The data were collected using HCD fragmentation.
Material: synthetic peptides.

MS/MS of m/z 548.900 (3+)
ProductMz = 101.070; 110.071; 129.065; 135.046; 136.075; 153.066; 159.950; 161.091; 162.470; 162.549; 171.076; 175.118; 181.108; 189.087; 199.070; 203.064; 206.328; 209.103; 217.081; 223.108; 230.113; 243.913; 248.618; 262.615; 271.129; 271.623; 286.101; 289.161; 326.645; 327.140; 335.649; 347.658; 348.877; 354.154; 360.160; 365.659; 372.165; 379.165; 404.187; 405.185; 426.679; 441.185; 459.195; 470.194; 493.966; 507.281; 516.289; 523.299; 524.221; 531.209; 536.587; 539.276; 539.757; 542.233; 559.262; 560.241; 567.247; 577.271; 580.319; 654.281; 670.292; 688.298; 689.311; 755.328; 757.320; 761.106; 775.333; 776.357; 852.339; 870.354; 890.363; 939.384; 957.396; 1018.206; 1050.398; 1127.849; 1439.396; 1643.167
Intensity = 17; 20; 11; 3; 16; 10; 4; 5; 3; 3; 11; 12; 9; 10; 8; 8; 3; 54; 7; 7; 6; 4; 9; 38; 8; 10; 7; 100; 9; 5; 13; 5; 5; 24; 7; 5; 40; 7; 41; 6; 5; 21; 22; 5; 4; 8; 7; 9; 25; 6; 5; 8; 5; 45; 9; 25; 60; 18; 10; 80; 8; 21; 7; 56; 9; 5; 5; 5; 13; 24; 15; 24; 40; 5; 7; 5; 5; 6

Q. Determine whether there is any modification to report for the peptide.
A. No, none.

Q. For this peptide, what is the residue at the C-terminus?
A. R (arginine).

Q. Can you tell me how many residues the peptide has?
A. Residue count: 14.

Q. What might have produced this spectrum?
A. HAYSTQSDTSYDNR (0.99)

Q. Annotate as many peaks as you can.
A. 101.070: Imm-Q, 110.071: Imm-H, 136.075: Imm-Y, 161.091: ST-CO internal, 171.076: ST-H2O internal, 175.118: y1, 181.108: a2, 189.087: ST internal, 199.070: DT-H2O internal, 203.064: SD internal, 209.103: b2, 217.081: DT internal, 230.113: TQ internal, 271.623: b5-H2O++, 289.161: y2, 335.649: b6-H2O++, 354.154: b3-H2O, 372.165: b3, 379.165: b7-H2O++, 404.187: y3, 426.679: y7-H2O++, 441.185: b4-H2O, 459.195: b4, 470.194: y8-H2O++, 531.209: b10-NH3++, 542.233: b5-H2O, 560.241: b5, 567.247: y4, 654.281: y5, 670.292: b6-H2O, 688.298: b6, 755.328: y6, 757.320: b7-H2O, 775.333: b7, 852.339: y7-H2O, 870.354: y7, 890.363: b8, 939.384: y8-H2O, 957.396: y8

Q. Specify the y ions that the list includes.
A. y1, y2, y3, y4, y5, y6, y7 and y8.

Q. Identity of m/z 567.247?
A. Peak at m/z 567.247, assigned y4: the last 4 residues (YDNR), charge 1+.

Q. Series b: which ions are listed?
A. b2, b3, b4, b5, b6, b7 and b8.